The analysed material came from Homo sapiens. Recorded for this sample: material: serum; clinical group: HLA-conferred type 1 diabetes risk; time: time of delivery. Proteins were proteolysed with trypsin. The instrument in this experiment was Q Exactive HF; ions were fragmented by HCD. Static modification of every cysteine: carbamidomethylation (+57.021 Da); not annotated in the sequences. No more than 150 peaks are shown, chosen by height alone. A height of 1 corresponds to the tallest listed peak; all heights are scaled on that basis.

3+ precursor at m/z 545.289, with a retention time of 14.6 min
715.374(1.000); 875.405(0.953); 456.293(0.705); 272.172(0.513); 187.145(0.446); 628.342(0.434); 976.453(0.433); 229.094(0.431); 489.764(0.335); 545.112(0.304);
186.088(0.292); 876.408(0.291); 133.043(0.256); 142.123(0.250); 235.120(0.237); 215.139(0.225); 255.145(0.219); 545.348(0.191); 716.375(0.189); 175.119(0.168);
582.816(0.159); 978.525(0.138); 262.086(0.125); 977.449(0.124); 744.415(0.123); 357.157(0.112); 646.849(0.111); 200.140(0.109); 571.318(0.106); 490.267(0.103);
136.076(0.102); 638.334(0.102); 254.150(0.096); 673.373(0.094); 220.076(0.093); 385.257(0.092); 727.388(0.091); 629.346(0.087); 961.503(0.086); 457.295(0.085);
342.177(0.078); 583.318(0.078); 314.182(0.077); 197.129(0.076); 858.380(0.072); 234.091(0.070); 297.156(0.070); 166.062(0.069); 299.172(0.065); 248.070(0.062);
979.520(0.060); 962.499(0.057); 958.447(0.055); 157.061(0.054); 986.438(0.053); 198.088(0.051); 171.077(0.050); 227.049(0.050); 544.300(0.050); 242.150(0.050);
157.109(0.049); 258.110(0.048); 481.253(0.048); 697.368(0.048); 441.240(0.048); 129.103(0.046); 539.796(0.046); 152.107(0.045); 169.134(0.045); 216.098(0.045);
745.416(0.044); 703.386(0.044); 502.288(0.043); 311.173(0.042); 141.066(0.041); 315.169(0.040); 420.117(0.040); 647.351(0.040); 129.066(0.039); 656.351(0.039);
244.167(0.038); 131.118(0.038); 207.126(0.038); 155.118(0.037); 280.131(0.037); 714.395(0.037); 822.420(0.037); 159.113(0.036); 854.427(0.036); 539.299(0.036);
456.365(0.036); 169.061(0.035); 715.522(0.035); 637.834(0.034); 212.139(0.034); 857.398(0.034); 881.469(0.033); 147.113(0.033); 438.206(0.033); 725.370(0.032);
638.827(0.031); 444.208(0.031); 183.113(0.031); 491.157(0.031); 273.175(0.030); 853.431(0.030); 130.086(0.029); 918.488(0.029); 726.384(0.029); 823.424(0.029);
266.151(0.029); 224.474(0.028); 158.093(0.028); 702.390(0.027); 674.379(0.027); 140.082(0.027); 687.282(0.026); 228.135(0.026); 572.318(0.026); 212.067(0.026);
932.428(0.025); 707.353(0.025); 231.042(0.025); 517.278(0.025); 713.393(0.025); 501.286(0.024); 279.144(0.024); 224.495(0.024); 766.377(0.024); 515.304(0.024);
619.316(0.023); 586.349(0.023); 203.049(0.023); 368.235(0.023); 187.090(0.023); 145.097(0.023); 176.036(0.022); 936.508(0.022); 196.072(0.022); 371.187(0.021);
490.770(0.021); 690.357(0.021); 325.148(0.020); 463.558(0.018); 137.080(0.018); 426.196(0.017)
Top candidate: [Carbamyl]-ANLQSVPHASASRPR [fairly confident, 85%] or none of these [doubtful, 15%]
Molecular formula: C67H112N26O22
Intensity explained: 26%
Protein's organism: Homo sapiens
Observed mass: 1632.845 Da
Annotated peaks:
157.109: y1-H2O
158.093: y1-NH3
175.119: y1
212.067: b2-NH3
229.094: b2
255.145: y2-NH3
272.172: y2
273.175: y2 isotope
297.156: internal QSV-H2O
314.182: a3
315.169: internal QSV
325.148: b3-NH3
342.177: b3
441.240: y8^2
481.253: b9^2
489.764: y9^2
490.267: y9^2 isotope
490.770: y9^2 2nd isotope
515.304: y4
539.299: y10^2
539.796: y10^2 isotope
582.816: y11^2
583.318: y11^2 isotope
586.349: y5
637.834: y12-H2O^2
638.334: b6-H2O
646.849: y12^2
647.351: y12^2 isotope
656.351: y6-NH3
673.373: y6
674.379: y6 isotope
703.386: y13^2
727.388: y7-NH3
744.415: y7
745.416: y7 isotope
881.469: y8
978.525: y9
979.520: y9 isotope